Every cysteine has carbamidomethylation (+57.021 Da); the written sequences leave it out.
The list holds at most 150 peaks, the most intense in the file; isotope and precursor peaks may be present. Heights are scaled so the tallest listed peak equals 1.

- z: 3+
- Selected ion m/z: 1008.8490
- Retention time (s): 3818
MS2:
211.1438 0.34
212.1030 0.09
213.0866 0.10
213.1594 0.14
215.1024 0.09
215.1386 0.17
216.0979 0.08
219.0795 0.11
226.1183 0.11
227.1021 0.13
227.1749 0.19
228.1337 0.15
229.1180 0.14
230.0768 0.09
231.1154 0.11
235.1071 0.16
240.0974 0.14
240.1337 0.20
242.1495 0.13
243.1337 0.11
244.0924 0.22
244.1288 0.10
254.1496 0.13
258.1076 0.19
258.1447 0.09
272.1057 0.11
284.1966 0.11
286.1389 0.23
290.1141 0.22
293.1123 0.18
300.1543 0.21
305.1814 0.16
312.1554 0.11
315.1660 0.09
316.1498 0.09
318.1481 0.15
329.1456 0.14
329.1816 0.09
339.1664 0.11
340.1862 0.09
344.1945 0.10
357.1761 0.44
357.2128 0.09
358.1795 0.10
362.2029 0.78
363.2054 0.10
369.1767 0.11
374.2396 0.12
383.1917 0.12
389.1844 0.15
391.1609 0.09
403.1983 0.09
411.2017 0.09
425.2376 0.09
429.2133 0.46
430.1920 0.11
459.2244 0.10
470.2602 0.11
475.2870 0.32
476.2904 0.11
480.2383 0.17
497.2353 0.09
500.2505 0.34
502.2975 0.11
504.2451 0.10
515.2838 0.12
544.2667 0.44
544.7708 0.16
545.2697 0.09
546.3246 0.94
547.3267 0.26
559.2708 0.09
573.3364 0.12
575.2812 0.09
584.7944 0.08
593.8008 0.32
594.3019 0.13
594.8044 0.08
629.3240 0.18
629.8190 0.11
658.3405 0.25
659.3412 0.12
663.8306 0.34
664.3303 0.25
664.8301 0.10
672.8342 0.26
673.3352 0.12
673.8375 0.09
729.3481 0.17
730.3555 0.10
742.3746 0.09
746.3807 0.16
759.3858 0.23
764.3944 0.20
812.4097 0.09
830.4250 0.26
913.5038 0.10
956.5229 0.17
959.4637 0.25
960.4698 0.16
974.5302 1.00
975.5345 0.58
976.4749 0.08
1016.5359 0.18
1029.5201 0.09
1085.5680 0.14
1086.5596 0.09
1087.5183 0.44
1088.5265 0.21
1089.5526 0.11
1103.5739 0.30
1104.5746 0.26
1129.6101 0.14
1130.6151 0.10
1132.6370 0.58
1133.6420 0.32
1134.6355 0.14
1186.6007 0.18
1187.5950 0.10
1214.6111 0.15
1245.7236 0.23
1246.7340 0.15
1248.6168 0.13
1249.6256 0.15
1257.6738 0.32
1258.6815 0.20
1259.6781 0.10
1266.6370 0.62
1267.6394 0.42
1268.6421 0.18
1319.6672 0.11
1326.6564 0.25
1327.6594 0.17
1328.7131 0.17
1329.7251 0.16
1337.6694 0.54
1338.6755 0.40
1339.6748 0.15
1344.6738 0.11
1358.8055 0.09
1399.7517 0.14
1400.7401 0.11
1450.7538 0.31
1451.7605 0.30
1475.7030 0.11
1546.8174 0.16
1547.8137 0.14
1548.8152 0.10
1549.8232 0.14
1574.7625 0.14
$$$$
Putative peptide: SDLKDVTAEQVASMVIAYEPIW[Dioxidation]AIGTGK - fairly confident, 90%
Formula: C134H214N32O45S | Mass error: +3.0 ppm | Share of listed intensity explained: 73% | Backbone bonds with an ion: 21 of 27 | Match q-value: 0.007 | Protein: Triosephosphate isomerase (tpiA, C7GDN1) | Measured neutral mass: 3023.525 Da
Interpreted peaks: 305.1814 = y3, 362.2029 = y4, 475.2870 = y5, 546.3246 = y6, 764.3944 = y7, 974.5302 = y9, 1103.5739 = y10, 1266.6370 = y11, 1337.6694 = y12, 1450.7538 = y13, 1549.8232 = y14, 316.1498 = b3, 559.2708 = b5, 658.3405 = b6, 759.3858 = b7, 830.4250 = b8, 959.4637 = b9, 480.2383 = b9^2, 1087.5183 = b10, 544.2667 = b10^2, 1186.6007 = b11, 593.8008 = b11^2, 629.3240 = b12^2, 1344.6738 = b13, 672.8342 = b13^2, 1475.7030 = b14, 1574.7625 = b15, 344.1945 = y4-18, 746.3807 = y7-18, 956.5229 = y9-18, 1085.5680 = y10-18, 1248.6168 = y11-18, 1319.6672 = y12-18, 1089.5526 = y20-17^2, 812.4097 = b8-18, 584.7944 = b11-18^2, 1326.6564 = b13-18, 663.8306 = b13-18^2, 729.3481 = b14-18^2, 211.1438 = internal PI, 213.1594 = internal VI, 215.1024 = internal DV, 216.0979 = internal GTG, 219.0795 = internal SM, 227.1021 = internal EP, 228.1337 = internal QV, 229.1180 = internal DL, 231.1154 = internal MV, 235.1071 = internal AY, 240.0974 = internal EQ-18, 240.1337 = internal VAS-18, 242.1495 = internal AIG, 244.1288 = internal KD, 258.1076 = internal EQ, 258.1447 = internal VAS, 284.1966 = internal VIA, 290.1141 = internal W[Dioxidation]A, 293.1123 = internal YE, 318.1481 = internal SMV, 329.1456 = internal AEQ, 329.1816 = internal IGTG, 339.1664 = internal EQV-18, 340.1862 = internal EPI, 357.1761 = internal EQV, 357.2128 = internal DLK, 389.1844 = internal VASM, 403.1983 = internal IW[Dioxidation]A, 429.2133 = internal PIW[Dioxidation], 430.1920 = internal TAEQ, 500.2505 = internal PIW[Dioxidation]A, 358.1795 = internal EQV iso1, 363.2054 = y4 iso1, 476.2904 = y5 iso1, 544.7708 = b10^2 iso1, 545.2697 = b10^2 iso2, 547.3267 = y6 iso1, 594.3019 = b11^2 iso1, 594.8044 = b11^2 iso2, 659.3412 = b6 iso1, 664.3303 = b13-18^2 iso1, 664.8301 = b13-18^2 iso2, 673.3352 = b13^2 iso1, 673.8375 = b13^2 iso2, 960.4698 = b9 iso1, 975.5345 = y9 iso1, 1088.5265 = b10 iso1, 1104.5746 = y10 iso1, 1187.5950 = b11 iso1, 1249.6256 = y11-18 iso1, 1267.6394 = y11 iso1, 1268.6421 = y11 iso2, 1327.6594 = b13-18 iso1, 1338.6755 = y12 iso1, 1339.6748 = y12 iso2, 1451.7605 = y13 iso1

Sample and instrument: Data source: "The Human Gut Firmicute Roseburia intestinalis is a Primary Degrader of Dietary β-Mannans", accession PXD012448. Species of origin: Roseburia intestinalis L1-82. Sample details: strain: L1-82; genome: PRJNA30005; medium: YCFA with 0.5% glucose; time: mid-exponential phase. Proteolysis: trypsin. The spectra come from Q Exactive, and fragmentation was by HCD.